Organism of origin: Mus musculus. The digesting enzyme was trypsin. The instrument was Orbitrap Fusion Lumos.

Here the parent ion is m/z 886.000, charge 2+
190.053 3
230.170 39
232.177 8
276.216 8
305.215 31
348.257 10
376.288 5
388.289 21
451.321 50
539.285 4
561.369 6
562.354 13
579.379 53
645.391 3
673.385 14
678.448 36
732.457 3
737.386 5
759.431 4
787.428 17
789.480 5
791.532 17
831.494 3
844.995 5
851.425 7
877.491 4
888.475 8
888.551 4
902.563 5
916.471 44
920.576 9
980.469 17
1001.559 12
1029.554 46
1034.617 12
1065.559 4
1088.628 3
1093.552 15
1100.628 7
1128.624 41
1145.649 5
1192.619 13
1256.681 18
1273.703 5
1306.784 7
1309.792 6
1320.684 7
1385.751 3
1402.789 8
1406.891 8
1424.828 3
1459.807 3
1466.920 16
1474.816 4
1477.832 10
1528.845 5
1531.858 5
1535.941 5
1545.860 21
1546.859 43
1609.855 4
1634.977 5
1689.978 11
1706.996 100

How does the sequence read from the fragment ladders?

In neutral form, the 2+ precursor at m/z 886.000 has a mass of 1769.985 Da.

Starting from water plus a proton (19.018), the y series reads from the C-terminus:
y1 451.321: +432.303 = K(+304.21)
y2 579.379: +128.058 = Q
y3 678.448: +99.069 = V
y4 791.532: +113.084 = L/I
y5 920.576: +129.044 = E
y6 1034.617: +114.041 = N
y7 1466.920: +432.303 = K(+304.21)
What remains between the final y ion and the whole peptide (MH+)? 304.07 = an unassigned stretch

b series read N-terminus first; origin at a proton (1.007):
b1 190.053: +189.046 = M(+15.99) with the terminal +42.01
b3 737.386: +547.333 = a mass that would fit D + K(+304.21)
b4 851.425: +114.039 = N
b5 980.469: +129.044 = E
b6 1093.552: +113.083 = L/I
b7 1192.619: +99.067 = V
b8 1320.684: +128.065 = Q
Spacing between the final b ion and MH+ minus water: 432.30 = K(+304.21)

Between the cleavages of b 190.053 and y 1466.920, by the precursor mass: 115.03 = D

The match is the peptide (ac)-M(ox)DK(tmtpro)NELVQK(tmtpro). Its calculated mass is 1769.984 Da. The steps do not tell L from I, so the letters chosen there are not shown by the ladders.

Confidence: very strong
Peak identities:
ion	m/z
y2	579.379
y1	451.321
b6-CH4SO	1029.554
b5-CH4SO	916.471
b7-CH4SO	1128.624
y3	678.448
tag ion	305.215
b8-CH4SO	1256.681
y4	791.532
b4-CH4SO	787.428
b5	980.469
y7	1466.920
b6	1093.552
b3-CH4SO	673.385
y2-NH3	562.354
b7	1192.619
y6	1034.617
y5	920.576
b4	851.425
b8	1320.684
y2-H2O	561.369
K(tmtpro)NEL internal	789.480
b3	737.386
y5-H2O	902.563
prec-NH3²⁺	877.491
a6	1065.559
b1	190.053